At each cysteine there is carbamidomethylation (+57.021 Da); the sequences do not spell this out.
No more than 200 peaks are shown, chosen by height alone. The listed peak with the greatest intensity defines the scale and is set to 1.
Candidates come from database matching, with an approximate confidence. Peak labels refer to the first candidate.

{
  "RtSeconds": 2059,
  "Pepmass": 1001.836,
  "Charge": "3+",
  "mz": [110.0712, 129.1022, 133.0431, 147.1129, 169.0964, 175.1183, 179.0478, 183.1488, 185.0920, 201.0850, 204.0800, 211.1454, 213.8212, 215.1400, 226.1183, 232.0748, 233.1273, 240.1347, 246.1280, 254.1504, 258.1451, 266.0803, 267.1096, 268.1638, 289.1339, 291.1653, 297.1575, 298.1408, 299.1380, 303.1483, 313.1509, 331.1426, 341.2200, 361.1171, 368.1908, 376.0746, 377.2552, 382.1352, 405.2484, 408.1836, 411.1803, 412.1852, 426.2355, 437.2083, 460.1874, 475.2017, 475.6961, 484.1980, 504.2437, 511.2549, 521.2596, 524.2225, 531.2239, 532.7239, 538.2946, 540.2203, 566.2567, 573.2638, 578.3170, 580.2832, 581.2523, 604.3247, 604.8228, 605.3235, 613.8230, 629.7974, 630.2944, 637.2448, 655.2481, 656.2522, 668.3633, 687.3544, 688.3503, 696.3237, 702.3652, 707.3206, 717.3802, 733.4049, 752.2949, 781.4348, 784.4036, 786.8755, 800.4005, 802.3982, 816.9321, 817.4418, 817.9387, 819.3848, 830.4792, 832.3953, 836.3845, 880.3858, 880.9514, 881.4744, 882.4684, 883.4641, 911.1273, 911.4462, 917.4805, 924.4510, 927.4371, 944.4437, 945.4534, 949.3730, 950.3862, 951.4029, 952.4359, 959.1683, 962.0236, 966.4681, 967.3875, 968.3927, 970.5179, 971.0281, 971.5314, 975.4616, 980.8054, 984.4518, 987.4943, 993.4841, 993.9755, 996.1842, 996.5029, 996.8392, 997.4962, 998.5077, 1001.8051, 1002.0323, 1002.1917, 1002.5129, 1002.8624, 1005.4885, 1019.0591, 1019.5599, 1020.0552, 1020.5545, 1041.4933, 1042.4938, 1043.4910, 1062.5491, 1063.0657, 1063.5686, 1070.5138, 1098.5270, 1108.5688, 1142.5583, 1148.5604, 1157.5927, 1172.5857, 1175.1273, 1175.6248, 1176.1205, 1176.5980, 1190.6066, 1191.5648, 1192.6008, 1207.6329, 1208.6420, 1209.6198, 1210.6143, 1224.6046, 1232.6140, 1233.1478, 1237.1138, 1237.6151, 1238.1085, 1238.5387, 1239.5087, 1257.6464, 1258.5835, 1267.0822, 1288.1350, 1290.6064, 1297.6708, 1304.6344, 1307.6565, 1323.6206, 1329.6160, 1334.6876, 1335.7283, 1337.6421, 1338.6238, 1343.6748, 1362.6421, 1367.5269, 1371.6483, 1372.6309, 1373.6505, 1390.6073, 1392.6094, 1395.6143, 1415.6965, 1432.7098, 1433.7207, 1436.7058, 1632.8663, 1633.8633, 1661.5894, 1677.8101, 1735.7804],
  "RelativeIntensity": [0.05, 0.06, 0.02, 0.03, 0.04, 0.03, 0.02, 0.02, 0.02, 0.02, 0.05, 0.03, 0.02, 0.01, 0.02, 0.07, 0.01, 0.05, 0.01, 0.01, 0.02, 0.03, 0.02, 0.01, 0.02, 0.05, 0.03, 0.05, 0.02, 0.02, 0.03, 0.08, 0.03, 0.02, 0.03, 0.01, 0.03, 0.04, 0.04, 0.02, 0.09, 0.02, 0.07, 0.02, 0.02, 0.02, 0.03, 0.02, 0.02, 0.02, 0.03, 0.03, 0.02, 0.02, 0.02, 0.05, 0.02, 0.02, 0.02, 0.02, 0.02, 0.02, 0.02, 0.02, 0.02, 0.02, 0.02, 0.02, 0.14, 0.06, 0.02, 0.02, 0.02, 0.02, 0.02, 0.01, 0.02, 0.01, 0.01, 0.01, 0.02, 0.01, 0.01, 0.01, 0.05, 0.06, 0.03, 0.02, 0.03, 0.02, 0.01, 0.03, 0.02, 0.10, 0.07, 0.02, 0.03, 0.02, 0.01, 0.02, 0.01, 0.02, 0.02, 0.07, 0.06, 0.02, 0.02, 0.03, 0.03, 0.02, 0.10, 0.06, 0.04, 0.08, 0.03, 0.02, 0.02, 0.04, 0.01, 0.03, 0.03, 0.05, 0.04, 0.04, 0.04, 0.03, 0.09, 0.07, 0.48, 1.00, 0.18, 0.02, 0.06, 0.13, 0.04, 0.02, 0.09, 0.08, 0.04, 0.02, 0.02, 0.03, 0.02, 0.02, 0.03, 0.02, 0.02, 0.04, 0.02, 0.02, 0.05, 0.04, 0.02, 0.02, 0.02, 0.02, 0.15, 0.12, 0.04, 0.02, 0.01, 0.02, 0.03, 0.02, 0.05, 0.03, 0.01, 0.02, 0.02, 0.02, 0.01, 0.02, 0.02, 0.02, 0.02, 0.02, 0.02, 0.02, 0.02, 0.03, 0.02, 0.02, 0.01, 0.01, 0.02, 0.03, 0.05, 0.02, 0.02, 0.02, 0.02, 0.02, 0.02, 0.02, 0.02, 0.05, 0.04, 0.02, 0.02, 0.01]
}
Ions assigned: 147.11 (y1 +K); 291.17 (y3 +SG); 578.32 (y6 +STV); 1207.63 (y12); 604.32 (y12 2+); 1335.73 (y13 +K); 668.36 (y13 2+); 1632.87 (y16 +PAE); 816.93 (y16 2+); 970.52 (y19 2+ +PPL); 1019.06 (y20 2+ +P); 1062.55 (y21 2+ +S); 1175.13 (y23 2+ +PQ); 1232.61 (y24 2+ +D); 411.18 (b3 +CLH); 540.22 (b4 +E); 655.25 (b5 +D); 752.29 (b6 +P); 967.39 (b8 +QS); 484.20 (b8 2+); 532.72 (b9 2+ +P); 581.25 (b10 2+ +P); 1371.65 (b12 +PL); 1307.66 (b24 2+); 129.10 (y1-H2O); 1190.61 (y12-NH3); 962.02 (y19-NH3 2+); 1288.14 (y25-H2O 2+); 637.24 (b5-H2O); 949.37 (b8-H2O); 475.20 (b8-H2O 2+); 475.70 (b8-NH3 2+); 524.22 (b9-NH3 2+); 133.04 (a1); 246.13 (a2); 268.16 (internal PIG); 298.14 (internal PAE); 313.15 (internal PQS); 382.14 (internal HED); 405.25 (internal PPPL); 426.24 (internal PAEK); 110.07 (imm H); 412.19 (b3 M+1); 604.82 (y12 2+ M+1); 605.32 (y12 2+ M+2); 656.25 (b5 M+1); 968.39 (b8 M+1); 971.03 (y19 2+ M+1); 971.53 (y19 2+ M+2); 1019.56 (y20 2+ M+1); 1020.06 (y20 2+ M+2); 1020.55 (y20 2+ M+3); 1175.62 (y23 2+ M+1); 1176.12 (y23 2+ M+2); 1208.64 (y12 M+1); 1633.86 (y16 M+1)
Suggested sequence: CLHEDPQSPPPLPAEKPIGNTFSTVSGK (90%)
Mods: only the fixed ones
Calculated mass: 3002.4808 Da
Share of listed intensity explained: 31%
Backbone bonds with an ion: 15 of 27
Observed mass: 3002.486 Da
Residues whose order the peaks leave open: C1-H3, P11-L12, P13-E15, P17-F22, S23-T24, S26-G27

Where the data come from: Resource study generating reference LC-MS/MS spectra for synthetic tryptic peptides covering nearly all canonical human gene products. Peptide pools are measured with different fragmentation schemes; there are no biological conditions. The sample: run type: standard. Fragmentation | HCD. The sample consists of synthetic peptides.